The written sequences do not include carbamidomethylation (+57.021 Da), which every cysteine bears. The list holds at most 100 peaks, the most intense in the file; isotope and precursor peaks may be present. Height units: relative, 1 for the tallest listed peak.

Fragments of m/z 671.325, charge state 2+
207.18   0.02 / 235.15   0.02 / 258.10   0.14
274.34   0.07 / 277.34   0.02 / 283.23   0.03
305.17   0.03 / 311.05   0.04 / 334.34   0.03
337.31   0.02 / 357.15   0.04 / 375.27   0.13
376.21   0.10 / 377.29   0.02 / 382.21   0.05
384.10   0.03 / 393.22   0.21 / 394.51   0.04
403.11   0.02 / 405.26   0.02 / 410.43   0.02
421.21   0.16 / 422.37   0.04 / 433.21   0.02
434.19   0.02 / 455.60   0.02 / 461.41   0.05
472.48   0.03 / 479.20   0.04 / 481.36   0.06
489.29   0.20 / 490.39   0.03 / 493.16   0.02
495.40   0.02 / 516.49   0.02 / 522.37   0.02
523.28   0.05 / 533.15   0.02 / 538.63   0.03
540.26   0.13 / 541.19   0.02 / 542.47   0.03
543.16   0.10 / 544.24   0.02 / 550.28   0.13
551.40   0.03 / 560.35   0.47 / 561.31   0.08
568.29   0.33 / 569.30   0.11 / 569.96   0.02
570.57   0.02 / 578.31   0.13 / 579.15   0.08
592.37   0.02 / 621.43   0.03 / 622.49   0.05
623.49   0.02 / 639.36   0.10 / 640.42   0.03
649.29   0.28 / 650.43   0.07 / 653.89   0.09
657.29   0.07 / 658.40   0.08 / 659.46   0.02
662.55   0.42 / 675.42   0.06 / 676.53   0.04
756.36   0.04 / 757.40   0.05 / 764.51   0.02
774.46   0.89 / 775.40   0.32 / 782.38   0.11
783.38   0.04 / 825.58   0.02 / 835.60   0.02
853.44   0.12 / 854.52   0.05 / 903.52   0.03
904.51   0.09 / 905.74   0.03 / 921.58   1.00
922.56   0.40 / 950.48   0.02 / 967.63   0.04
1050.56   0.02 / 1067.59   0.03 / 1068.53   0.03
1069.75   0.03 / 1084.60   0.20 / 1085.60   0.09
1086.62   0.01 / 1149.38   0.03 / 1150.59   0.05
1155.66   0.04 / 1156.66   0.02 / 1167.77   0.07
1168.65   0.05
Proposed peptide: GEAYFVDANTVR
Confidence in the match: almost certain, 99%
Cleavages seen: 9 of 11
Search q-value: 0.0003
Protein: Dihydrolipoyl dehydrogenase (HNR31_000918, A0A7W0BXL3)
Protein positions: 117-128
Order not fixed by the main ion series: G1-E2, V11-R12
Annotated peaks:
b3 258.10
y2 274.34
y3 375.27
a4 393.22
b4 421.21
b4+i 422.37
y4 489.29
y4+i 490.39
a5 540.26
y9²⁺ 543.16
b5-H2O 550.28
b5-H2O+i 551.40
y5 560.35
y5+i 561.31
b5 568.29
b5+i 569.30
y10²⁺ 578.31
a6 639.36
b6-H2O 649.29
b6-H2O+i 650.43
y6-H2O 657.29
y6-NH3 658.40
y6-NH3+i 659.46
parent-H2O²⁺ 662.55
y6 675.42
y6+i 676.53
y7-H2O 756.36
y7-NH3 757.40
y7 774.46
y7+i 775.40
b7 782.38
b7+i 783.38
b8 853.44
b8+i 854.52
y8-H2O 903.52
y8-NH3 904.51
y8 921.58
y8+i 922.56
b10-H2O 1050.56
y9-NH3 1067.59
b10 1068.53
y9 1084.60
y9+i 1085.60
b11-NH3 1150.59
y10 1155.66
y10+i 1156.66

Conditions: The sample comes from Thermaerobacillus caldiproteolyticus. Cleavage enzyme: trypsin. Instrument and fragmentation method: LTQ Orbitrap Elite, CID. Fragment tolerance: 0.5 m/z.